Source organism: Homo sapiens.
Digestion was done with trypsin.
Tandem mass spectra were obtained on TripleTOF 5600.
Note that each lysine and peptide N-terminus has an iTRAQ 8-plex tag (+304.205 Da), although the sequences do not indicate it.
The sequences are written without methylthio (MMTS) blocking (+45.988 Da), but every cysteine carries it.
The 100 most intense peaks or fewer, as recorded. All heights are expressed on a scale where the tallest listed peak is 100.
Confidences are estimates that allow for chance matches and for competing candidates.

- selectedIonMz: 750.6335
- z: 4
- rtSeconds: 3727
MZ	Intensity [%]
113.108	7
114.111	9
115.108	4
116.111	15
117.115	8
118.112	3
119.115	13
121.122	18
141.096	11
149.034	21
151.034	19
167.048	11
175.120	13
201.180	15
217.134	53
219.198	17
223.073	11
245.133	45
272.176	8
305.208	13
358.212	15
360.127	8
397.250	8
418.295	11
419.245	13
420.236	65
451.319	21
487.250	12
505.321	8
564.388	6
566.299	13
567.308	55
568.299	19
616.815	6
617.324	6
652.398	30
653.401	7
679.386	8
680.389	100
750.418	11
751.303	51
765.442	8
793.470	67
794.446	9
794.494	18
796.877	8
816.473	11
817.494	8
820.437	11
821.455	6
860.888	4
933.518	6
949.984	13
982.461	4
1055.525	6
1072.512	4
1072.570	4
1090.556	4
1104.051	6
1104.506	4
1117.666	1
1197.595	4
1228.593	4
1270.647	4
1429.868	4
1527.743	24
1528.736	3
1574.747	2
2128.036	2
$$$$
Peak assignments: 113.108 tag reporter, 114.111 tag reporter, 115.108 tag reporter, 116.111 tag reporter, 117.115 tag reporter, 118.112 tag reporter, 119.115 tag reporter, 121.122 tag reporter, 175.120 y1, 272.176 y2, 305.208 cleaved tag, 358.212 internal-LPF, 420.236 b1, 487.250 internal-PFLE, 566.299 y9++, 567.308 b2, 616.815 y10++, 652.398 a3, 653.401 a3 isotope, 680.389 b3, 793.470 b4, 816.473 y6, 860.888 y14++, 1527.743 y13-CH4SO, 1528.736 y13-CH4SO isotope, 1574.747 y13-NH3
Candidate: DFLLPFLEEPM[+15.9949]DTEADLQFRPR
Chance of being right: 90%
Modified residues: oxidation on M11; Calculated mass: 2998.5053 Da; Precursor mass error: -0.1 ppm; Intensity explained: 51%; Backbone bonds with an ion: 10 of 21; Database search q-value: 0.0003; Protein match: 26S proteasome non-ATPase regulatory subunit 3 (PSMD3, O43242); Position in protein: 129-150; Order not fixed by the main ion series: P5-E8, E9-D12, E14-D16, L17-R20